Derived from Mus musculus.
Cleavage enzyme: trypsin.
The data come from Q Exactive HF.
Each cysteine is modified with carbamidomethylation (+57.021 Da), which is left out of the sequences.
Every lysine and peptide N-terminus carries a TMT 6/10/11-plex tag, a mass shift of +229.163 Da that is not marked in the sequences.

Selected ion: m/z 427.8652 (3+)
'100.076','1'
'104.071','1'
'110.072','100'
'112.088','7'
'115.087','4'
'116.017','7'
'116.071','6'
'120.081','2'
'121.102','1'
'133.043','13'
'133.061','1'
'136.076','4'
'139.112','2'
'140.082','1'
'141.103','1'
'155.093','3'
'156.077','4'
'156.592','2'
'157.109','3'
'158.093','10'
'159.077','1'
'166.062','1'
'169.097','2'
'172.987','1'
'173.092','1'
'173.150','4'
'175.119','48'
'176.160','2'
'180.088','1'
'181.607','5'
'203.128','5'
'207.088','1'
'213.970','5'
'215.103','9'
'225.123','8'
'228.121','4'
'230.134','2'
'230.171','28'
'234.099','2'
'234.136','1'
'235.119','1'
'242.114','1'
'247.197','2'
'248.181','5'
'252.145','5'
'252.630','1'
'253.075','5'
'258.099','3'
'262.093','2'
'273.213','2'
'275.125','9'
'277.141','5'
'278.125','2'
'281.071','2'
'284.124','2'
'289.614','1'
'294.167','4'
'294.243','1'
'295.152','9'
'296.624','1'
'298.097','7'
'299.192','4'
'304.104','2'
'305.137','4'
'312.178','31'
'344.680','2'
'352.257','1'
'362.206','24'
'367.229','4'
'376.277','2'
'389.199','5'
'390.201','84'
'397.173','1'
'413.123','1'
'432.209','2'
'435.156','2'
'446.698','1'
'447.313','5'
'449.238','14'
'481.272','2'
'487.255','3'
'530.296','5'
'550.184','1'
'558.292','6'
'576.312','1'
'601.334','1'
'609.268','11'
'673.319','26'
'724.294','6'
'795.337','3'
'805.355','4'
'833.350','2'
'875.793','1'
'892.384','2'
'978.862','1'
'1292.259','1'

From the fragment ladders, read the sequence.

A precursor at m/z 427.8652 with charge 3+ means a neutral mass of 1280.574 Da.

y ions read from the C-terminal end; the starting point is water plus a proton (19.018):
y1 175.119: +156.101 = R
y2 312.178: +137.059 = H
y3 449.238: +137.060 = H
y4 609.268: +160.030 = C(+57.02)
y5 724.294: +115.026 = D
y6 795.337: +71.043 = A
y7 892.384: +97.047 = P
Step from the final y ion to the whole peptide (MH+): 389.20 = C(+57.02) with the terminal +229.16

Series: b; read from: N-terminus; start: a proton (1.007):
b1 390.201: +389.194 = C(+57.02) with the terminal +229.16
b2 487.255: +97.054 = P
b3 558.292: +71.037 = A
b4 673.319: +115.027 = D
b5 833.350: +160.031 = C(+57.02)
End of the b ladder to MH+ - H2O: 430.22 = an unresolved gap

The peptide that matches is CPADCHHR, with a calculated mass of 1280.571 Da.

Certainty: 99%
Peak assignments: {"H immonium": 110.072, "R-NH3 immonium": 112.088, "C(cam) immonium": 133.043, "PA-CO internal": 141.103, "y2++": 156.592, "y1-H2O": 157.109, "y1-NH3": 158.093, "PA internal": 169.097, "y1": 175.119, "y3++": 225.123, "intact tag": 230.171, "HH internal": 275.125, "PAD internal": 284.124, "y2-H2O": 294.167, "y2-NH3": 295.152, "y4-NH3++": 296.624, "CH internal": 298.097, "y4++": 305.137, "y2": 312.178, "a1": 362.206, "b1": 390.201, "DCH internal": 413.123, "y3-NH3": 432.209, "CHH internal": 435.156, "y7++": 446.698, "y3": 449.238, "b2": 487.255, "a3": 530.296, "DCHH internal": 550.184, "b3": 558.292, "y4": 609.268, "b4": 673.319, "y5": 724.294, "y6": 795.337, "a5": 805.355, "b5": 833.350, "y7": 892.384}